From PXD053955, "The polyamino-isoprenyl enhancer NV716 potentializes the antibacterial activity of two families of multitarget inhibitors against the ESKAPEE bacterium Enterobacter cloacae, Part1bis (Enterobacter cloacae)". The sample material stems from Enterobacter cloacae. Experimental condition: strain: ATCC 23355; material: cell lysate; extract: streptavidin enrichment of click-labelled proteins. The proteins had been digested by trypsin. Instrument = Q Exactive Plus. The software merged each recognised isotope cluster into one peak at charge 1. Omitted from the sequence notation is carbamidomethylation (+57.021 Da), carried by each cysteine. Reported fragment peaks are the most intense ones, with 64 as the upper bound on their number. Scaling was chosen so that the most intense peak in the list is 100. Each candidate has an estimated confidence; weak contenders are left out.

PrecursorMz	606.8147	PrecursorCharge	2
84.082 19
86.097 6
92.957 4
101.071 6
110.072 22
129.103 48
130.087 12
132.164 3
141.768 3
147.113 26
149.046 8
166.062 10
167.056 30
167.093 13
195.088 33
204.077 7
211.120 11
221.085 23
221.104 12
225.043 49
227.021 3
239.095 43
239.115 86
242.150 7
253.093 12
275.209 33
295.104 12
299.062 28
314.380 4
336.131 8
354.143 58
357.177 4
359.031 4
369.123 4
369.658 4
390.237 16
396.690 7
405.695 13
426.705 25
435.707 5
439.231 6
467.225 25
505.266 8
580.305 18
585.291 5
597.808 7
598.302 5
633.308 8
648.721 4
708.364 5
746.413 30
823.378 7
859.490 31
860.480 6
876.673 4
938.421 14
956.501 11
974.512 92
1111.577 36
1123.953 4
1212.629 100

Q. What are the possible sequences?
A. THDILQDDKK, very high

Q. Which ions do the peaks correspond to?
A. y1 147.113; y2 275.209; y3 390.237; y4 505.266; y6 746.413; y7 859.490; y8 974.512; y9 1111.577; b2 239.115; b3 354.143; b4 467.225; b5 580.305; b6 708.364; b8 938.421; y1-H2O 129.103; y1-NH3 130.087; y8-H2O 956.501; b2-H2O 221.104; b3-H2O 336.131; a2 211.120; a4 439.231; prec-H2O++ 597.808; prec-NH3++ 598.302; prec 1212.629; internal-LQ 242.150; internal-HD 253.093; internal-LQD 357.177; imm K-NH3 84.082; imm L/I 86.097; imm Q 101.071; imm H 110.072